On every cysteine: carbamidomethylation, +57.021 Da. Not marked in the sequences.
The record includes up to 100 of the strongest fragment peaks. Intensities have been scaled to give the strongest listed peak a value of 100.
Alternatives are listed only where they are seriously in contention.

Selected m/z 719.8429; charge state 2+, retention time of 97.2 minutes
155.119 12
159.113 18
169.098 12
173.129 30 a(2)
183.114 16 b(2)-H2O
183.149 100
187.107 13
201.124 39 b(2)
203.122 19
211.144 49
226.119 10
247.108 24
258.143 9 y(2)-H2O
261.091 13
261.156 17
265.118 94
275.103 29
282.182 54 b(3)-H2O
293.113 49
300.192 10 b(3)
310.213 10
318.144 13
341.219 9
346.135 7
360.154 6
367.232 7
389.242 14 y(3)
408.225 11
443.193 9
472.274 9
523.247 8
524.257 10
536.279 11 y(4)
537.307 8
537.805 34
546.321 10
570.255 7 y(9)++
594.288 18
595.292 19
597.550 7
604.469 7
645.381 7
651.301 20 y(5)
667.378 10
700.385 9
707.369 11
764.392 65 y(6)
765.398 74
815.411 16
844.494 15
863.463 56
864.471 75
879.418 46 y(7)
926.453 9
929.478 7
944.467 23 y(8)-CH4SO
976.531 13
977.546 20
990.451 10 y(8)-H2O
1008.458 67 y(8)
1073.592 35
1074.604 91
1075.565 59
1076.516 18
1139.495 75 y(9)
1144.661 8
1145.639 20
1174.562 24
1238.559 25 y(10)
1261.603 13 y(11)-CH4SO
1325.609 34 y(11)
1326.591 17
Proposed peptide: ISVMEDLDM(+15.99)LEK
Confidence: 99%
Formula: C60H103N13O23S2 | Explained intensity: 31% | Bond coverage: 9 of 11 | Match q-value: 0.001 | Protein: 4-hydroxyphenylpyruvate dioxygenase (RvY_09880-1, A0A1D1VAW0) | Position in protein: 309-320 | Taxon: Ramazzottius varieornatus | Order taken from the database: L10-K12

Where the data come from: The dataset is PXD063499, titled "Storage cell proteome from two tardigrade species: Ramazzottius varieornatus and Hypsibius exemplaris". Organisms in this study: Ramazzottius varieornatus and Hypsibius exemplaris. Experimental condition: material: storage cells; treatment: starved 48 h. Proteolysis was carried out with trypsin. Fragmentation by HCD; spectra measured on Orbitrap Exploris 480.